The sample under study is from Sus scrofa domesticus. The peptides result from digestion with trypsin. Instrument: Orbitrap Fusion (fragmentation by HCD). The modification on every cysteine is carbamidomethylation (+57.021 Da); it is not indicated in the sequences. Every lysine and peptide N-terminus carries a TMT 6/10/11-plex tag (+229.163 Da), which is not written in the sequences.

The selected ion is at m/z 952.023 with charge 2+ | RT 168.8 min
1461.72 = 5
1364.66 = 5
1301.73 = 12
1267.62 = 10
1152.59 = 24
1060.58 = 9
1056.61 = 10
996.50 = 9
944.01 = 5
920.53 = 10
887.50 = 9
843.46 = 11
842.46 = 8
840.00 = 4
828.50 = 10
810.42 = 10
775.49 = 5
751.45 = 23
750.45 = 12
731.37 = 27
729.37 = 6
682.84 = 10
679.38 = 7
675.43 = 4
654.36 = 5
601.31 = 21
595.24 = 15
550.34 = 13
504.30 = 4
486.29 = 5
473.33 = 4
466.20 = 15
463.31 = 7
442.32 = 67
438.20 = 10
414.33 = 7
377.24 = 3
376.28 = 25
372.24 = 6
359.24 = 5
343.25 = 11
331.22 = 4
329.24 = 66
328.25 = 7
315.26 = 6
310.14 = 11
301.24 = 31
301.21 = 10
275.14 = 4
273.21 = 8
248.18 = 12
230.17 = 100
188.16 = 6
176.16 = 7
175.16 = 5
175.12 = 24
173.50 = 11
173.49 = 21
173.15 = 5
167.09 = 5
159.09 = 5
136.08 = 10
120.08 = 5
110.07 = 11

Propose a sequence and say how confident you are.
{"VLPPN[Deamidated]GVWMESSK": "very strong, 99%"}

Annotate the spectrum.
159.09 is imm. W; 230.17 is intact tag; 301.24 is a(1); 310.14 is int. PPN[Deamidated]; 329.24 is b(1); 376.28 is y(1); 414.33 is a(2); 442.32 is b(2); 463.31 is y(2); 550.34 is y(3); 679.38 is y(4); 682.84 is y(10)++; 731.37 is y(11)++; 751.45 is b(5); 810.42 is y(5); 996.50 is y(6); 1152.59 is y(8); 1267.62 is y(9); 1364.66 is y(10); 1461.72 is y(11)

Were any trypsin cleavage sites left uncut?
Count: 0.

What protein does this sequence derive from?
Acyl-CoA thioesterase 9 (ACOT9, A0A8W4FG64), residues 299 to 311.

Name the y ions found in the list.
y1, y2, y3, y4, y5, y6, y8, y9, y10 and y11.

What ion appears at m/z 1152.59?
m/z 1152.59 is identified as y(8), representing the last 8 residues (GVWMESSK), charge 1+.